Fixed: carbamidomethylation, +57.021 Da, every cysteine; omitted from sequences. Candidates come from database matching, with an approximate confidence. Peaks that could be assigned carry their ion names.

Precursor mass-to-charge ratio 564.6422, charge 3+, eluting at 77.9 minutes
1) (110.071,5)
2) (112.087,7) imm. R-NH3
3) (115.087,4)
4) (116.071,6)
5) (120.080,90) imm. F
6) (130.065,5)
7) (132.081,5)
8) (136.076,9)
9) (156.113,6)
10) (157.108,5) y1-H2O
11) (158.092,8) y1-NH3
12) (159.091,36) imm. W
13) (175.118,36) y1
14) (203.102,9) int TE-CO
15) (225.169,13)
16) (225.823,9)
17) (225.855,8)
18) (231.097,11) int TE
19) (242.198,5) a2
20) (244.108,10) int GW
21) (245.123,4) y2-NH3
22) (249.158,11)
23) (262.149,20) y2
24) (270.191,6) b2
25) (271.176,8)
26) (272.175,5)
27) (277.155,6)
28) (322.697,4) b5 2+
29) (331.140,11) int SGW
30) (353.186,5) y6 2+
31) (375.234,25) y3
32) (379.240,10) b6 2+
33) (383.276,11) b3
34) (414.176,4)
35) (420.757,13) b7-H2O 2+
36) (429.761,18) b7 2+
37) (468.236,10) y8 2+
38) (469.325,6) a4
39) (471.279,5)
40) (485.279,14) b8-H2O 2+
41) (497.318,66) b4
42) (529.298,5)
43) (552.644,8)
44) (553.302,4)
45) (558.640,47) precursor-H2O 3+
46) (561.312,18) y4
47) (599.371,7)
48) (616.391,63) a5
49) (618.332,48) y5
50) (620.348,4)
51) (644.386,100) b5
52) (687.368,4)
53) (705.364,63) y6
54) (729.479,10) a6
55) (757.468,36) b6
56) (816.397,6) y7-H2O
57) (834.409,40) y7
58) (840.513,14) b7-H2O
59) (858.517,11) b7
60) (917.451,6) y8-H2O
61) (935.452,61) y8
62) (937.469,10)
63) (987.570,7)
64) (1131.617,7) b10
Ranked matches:
* RILNFLTESGWISR, 99%
Elemental formula: C77H122N22O21 | Monoisotopic mass: 1690.9155 Da | Precursor error: -6.3 ppm | Cleavages seen: 12 of 13 | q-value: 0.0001 | Protein match: Transcriptional adapter 2-beta (TADA2B, Q86TJ2) | Protein's organism: Homo sapiens | Precursor neutral mass: 1690.905 Da

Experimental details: The sample analysed here came from Homo sapiens. Conditions of this sample: strain: Expi293F; material: purified recombinant PBAF complex bound to acetylated nucleosome; treatment: DSS cross-linking with ADP-BeF3. Peptides were produced with trypsin as the protease. Precursors were fragmented using HCD; instrument: Q Exactive.